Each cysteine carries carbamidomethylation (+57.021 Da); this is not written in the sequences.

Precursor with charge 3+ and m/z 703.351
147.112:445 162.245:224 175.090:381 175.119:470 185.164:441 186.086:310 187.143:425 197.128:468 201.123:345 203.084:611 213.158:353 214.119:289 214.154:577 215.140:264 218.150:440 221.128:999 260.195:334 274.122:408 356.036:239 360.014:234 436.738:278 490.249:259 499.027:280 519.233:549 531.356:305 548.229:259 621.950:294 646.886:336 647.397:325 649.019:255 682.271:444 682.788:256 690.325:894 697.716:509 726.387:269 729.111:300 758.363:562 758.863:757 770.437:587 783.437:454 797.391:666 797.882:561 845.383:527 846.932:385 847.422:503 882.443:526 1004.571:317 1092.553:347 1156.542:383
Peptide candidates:
1) AMAAAVTLTNDEHGVAHMIR (confidence 0.90)
Mods: none; Share of listed intensity explained: 25%; Bonds covered: 8 of 19; Protein match: Phosphatase (BATR1942_16075, A0ABM5M1W1); Organism: Bacillus atrophaeus; Order taken from the database: A1-M2, T7-L8, T9-H13, G14-I19
Ion assignments: y1 at 175.119, y7 at 783.437, y12++ at 690.325, y14++ at 797.391, y15++ at 846.932, y16++ at 882.443, b2 at 203.084, b3 at 274.122, a2 at 175.090, internal AAA at 214.119

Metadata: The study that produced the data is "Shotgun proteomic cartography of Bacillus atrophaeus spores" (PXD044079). Sampled organism(s): Bacillus atrophaeus ATCC 9372. Conditions of this sample: strain: ATCC 9372; material: spores; extract: SDS-PAGE single band, trypsin digest. Enzymatic digestion was performed using trypsin. The instrument used was Q Exactive HF.